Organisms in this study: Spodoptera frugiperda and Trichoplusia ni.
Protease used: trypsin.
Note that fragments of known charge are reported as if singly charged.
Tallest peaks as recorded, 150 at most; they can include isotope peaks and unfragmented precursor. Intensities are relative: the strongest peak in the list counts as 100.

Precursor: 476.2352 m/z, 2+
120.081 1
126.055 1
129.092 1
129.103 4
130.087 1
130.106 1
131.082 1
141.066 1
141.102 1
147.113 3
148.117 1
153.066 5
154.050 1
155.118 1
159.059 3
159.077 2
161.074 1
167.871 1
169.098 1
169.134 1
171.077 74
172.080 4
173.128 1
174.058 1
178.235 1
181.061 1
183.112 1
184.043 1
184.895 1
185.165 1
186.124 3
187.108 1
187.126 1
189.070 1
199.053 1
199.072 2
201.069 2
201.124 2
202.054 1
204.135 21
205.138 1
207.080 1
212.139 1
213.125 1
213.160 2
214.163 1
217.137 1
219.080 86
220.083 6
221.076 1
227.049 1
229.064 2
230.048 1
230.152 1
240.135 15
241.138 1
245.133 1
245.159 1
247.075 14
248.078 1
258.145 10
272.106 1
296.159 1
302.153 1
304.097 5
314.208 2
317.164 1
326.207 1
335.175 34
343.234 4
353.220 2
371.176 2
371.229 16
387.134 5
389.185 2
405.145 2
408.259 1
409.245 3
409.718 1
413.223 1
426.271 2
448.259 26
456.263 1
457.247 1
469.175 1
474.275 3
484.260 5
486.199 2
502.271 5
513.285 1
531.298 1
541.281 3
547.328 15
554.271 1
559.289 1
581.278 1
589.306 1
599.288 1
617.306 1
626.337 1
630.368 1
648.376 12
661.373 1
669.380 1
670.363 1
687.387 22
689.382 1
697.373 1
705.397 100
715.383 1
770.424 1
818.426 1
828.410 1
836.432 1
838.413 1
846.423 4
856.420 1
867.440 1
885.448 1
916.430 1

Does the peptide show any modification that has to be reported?
No modifications to list.

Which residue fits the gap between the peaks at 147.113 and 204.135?
Delta = 57.022; match: glycine (G) (residue mass 57.021).

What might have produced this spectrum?
DMGTVLMGK
Estimated confidence: confident, 99%

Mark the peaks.
129.103 y_1-H2O | 130.087 y_1-NH3 | 130.106 y_1-H2O iso1 | 131.082 int(GT-CO) | 141.066 int(GT-H2O) | 147.113 y_1 | 148.117 y_1 iso1 | 159.077 int(GT) | 161.074 int(MG-CO) | 173.128 int(TV-CO) | 183.112 int(TV-H2O) | 185.165 int(VL-CO) | 186.124 y_2-H2O | 187.108 y_2-NH3 | 187.126 y_2-H2O iso1 | 189.070 int(MG) | 201.124 int(TV) | 204.135 y_2 | 205.138 y_2 iso1 | 213.160 int(VL) | 214.163 int(VL) iso1 | 217.137 int(LM-CO) | 219.080 a_2 | 220.083 a_2 iso1 | 229.064 b_2-H2O | 240.135 int(GTV-H2O) | 241.138 int(GTV-H2O) iso1 | 245.133 int(LM) | 247.075 b_2 | 248.078 b_2 iso1 | 258.145 int(GTV) | 302.153 int(LMG) | 304.097 b_3 | 314.208 int(TVL) | 317.164 y_3-H2O | 335.175 y_3 | 371.229 int(GTVL) | 387.134 b_4-H2O | 389.185 int(MGTV) | 405.145 b_4 | 409.718 y_8-H2O++ | 448.259 y_4 | 486.199 b_5-H2O | 547.328 y_5 | 599.288 b_6-H2O | 630.368 y_6-H2O | 648.376 y_6 | 687.387 y_7-H2O | 705.397 y_7 | 818.426 y_8-H2O | 836.432 y_8

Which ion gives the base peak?
Peak at m/z 705.397, assigned y_7: the last 7 residues (GTVLMGK), charge 1+.

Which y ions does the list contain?
y1, y2, y3, y4, y5, y6, y7 and y8.